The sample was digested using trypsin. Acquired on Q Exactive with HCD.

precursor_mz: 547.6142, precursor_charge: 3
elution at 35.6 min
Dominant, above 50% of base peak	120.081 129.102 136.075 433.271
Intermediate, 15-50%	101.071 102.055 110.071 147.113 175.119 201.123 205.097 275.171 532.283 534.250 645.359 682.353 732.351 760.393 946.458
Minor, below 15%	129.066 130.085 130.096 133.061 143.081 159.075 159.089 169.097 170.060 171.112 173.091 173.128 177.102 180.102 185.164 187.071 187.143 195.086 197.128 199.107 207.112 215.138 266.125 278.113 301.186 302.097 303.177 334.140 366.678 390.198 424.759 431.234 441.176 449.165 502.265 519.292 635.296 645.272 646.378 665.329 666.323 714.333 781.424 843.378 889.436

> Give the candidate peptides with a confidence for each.
#1 KIYNYVQPTGSN[Deamidated]GAK - 0.99

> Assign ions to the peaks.
y1 147.113, y3 275.171, y4 390.198, y6 534.250, y7 635.296, y8 732.351, y8^2+ 366.678, b4 519.292, b5 682.353, b6 781.424, y1-18 129.102, y1-17 130.085, y2-17 201.123, y8-18 714.333, y9-17 843.378, b4-17 502.265, b5-17 665.329, int(YNY) 441.176, immonium Q 101.071, immonium Y 136.075

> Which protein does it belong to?
Protein lin-54 homolog (mip120, A1Z9E2), residues 600 to 614 (not unique: other genes encoding it, 1).

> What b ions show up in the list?
b4, b5 and b6.

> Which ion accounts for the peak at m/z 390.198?
The identity of the m/z 390.198 peak is y4: the last 4 residues (NGAK), charge 1+.

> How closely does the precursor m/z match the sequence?
The error is +0.1 ppm, given a calculated m/z of 547.6141.